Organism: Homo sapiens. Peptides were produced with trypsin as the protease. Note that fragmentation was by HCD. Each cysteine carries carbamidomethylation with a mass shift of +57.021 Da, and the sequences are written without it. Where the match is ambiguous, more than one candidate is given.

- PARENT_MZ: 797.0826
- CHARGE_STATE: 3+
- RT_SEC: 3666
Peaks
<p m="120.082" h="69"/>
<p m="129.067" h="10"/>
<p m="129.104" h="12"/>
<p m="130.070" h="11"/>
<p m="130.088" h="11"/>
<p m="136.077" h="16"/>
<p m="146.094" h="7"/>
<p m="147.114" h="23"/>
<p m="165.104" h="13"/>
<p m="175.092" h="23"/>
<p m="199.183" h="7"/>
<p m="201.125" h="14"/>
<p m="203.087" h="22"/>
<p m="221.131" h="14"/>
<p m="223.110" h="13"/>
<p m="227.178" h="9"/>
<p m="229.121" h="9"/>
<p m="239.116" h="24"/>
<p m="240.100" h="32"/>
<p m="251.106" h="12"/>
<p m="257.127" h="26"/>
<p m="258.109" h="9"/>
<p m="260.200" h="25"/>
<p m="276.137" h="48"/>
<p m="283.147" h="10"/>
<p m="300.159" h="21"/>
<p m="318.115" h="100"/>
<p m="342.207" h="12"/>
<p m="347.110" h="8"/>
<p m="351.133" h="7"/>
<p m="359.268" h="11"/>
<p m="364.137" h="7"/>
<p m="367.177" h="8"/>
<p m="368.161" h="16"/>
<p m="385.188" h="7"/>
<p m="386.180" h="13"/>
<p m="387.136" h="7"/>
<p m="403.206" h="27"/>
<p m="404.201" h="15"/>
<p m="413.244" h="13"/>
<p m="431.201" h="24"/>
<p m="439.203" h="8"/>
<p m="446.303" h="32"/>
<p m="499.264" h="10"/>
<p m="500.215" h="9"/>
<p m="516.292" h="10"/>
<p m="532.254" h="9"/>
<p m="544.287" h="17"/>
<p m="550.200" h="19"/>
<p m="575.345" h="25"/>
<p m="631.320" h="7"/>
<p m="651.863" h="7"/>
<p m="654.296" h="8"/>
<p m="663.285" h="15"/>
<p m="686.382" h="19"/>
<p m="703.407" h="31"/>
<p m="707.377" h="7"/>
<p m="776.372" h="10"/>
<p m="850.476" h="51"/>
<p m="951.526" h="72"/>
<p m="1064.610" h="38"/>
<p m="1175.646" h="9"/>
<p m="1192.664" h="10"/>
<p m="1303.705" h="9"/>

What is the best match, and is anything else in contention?
MADLLSYFQQQLTFQESVLK (0.99)

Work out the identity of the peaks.
y1 147.11
y2 260.20
y3 359.27
y4 446.30
y5 575.35
y6 703.41
y7 850.48
y8 951.53
y9 1064.61
y10 1192.66
b2 203.09
b3 318.12
b4 431.20
b5 544.29
b6 631.32
y1-H2O 129.10
y1-NH3 130.09
y6-NH3 686.38
y10-NH3 1175.65
y11-NH3 1303.71
y11-H2O++ 651.86
b7-H2O 776.37
a2 175.09
a4 403.21
a5 516.29
internal-LL-CO 199.18
internal-LS 201.13
internal-SY-CO 223.11
internal-LL 227.18
internal-DL 229.12
internal-SY 251.11
internal-QQ 257.13
internal-FQ 276.14
internal-ADL 300.16
internal-DLL 342.21
internal-QQQ 385.19
internal-ADLL 413.24
internal-YFQ 439.20
internal-FQQQ 532.25
imm F 120.08
imm Y 136.08

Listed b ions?
b2, b3, b4, b5 and b6.